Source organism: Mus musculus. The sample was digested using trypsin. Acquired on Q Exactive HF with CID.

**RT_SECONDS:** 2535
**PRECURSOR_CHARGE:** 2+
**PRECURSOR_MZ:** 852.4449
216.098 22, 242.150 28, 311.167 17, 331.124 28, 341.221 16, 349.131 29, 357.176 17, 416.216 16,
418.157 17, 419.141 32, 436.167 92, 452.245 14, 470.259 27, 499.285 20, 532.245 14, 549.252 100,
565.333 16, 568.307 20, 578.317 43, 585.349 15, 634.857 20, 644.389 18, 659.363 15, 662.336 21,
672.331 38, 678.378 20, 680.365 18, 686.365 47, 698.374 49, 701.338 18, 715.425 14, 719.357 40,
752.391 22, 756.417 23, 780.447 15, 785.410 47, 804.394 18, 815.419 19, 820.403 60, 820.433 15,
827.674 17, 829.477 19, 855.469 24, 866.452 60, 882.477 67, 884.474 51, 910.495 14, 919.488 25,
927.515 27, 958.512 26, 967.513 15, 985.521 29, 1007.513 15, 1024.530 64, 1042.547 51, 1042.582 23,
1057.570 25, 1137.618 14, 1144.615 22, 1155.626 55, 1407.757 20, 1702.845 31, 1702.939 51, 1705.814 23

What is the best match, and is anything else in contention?
LQVELDSVTGLLSQSD (confidence 0.99)

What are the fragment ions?
internal SQ 216.098; b2 242.150; y3-H2O 331.124; b3 341.221; y3 349.131; internal QVE 357.176; internal LSQS 416.216; y4-H2O 418.157; y4-NH3 419.141; y4 436.167; b4-H2O 452.245; b4 470.259; y5 549.252; b5-H2O 565.333; y6 662.336; b6-H2O 680.365; b6 698.374; y7-H2O 701.338; y7 719.357; b7 785.410; y8 820.403; b8-H2O 866.452; b8 884.474; b9-H2O 967.513; b9 985.521; b10-H2O 1024.530; b10 1042.547; b11-H2O 1137.618; b11 1155.626